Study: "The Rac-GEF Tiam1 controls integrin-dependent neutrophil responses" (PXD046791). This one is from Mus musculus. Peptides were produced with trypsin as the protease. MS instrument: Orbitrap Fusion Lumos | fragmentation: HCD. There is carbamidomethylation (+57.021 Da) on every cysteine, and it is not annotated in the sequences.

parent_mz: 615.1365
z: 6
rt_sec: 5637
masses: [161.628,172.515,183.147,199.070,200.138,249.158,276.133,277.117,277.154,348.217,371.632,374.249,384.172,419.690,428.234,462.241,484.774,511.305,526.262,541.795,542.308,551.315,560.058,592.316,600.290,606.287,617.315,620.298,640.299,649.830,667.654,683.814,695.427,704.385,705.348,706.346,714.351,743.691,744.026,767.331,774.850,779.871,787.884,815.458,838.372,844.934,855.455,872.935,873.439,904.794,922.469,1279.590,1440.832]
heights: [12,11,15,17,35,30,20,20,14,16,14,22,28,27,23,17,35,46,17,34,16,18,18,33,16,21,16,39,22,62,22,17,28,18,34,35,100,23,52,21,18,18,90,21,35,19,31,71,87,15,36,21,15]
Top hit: FQSSAVM(ox)ALQEASEAYLVGLFEDTNLCAIHAKR (99%)
Modified residues: oxidation on M7
Formula: C161H253N43O52S2
Cleavages seen: 17 of 32
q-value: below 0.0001
Neutral mass: 3684.775 Da
Residues whose order the peaks leave open: F1-Q2, S3-V6, L9-A12, S13-L17, G19-L20, A28-I29, A31-R33
Marked peaks:
- y3, 374.249
- y4, 511.305
- y6, 695.427
- y6^2, 348.217
- y7, 855.455
- y7^2, 428.234
- y8^2, 484.774
- y9^2, 541.795
- y10^2, 592.316
- y11^2, 649.830
- y12^2, 714.351
- y13^2, 787.884
- y15^2, 872.935
- y16^2, 922.469
- b2, 276.133
- b6, 620.298
- b7, 767.331
- b8, 838.372
- b12, 1279.590
- y12-H2O^2, 705.348
- int AK, 200.138
- int YL-CO, 249.158
- int FE, 277.117
- int YL, 277.154
- y15^2 M+1, 873.439